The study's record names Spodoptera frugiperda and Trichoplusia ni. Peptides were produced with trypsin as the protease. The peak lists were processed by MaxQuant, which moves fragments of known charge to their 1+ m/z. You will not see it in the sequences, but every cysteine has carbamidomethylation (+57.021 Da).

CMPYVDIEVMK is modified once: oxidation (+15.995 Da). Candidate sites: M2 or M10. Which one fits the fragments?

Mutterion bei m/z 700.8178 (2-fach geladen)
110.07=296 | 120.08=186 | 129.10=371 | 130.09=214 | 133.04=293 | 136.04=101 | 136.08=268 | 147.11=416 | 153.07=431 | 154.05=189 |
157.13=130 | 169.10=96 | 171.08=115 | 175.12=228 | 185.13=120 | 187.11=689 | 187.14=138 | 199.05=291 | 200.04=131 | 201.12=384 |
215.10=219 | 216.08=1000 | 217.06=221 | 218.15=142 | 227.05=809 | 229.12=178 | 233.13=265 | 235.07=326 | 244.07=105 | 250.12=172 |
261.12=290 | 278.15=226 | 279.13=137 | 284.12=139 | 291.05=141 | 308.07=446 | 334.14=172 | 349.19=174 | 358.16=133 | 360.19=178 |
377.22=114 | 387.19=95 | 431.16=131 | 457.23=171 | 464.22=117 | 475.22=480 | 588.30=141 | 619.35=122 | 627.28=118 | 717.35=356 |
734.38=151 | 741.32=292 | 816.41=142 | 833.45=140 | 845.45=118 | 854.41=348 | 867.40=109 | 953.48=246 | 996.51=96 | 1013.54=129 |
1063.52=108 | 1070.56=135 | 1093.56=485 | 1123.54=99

The peptide is CM[Oxidation]PYVDIEVMK, with the modification on M2. The assignment to M2 agrees with y2 at 278.15, b2 at 308.07 and y9 at 1093.56, while the assignment to M10 does not.

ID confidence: 99%
Identified fragments: {"147.11": "y1", "278.15": "y2", "377.22": "y3", "619.35": "y5", "734.38": "y6", "833.45": "y7", "996.51": "y8", "1093.56": "y9", "308.07": "b2", "129.10": "y1-H2O", "130.09": "y1-NH3", "261.12": "y2-NH3", "360.19": "y3-NH3", "717.35": "y6-NH3", "816.41": "y7-NH3", "244.07": "b2-CH4SO", "133.04": "a1", "358.16": "internal DIE", "457.23": "internal VDIE", "475.22": "internal PYVD", "588.30": "internal PYVDI", "136.08": "imm. Y"}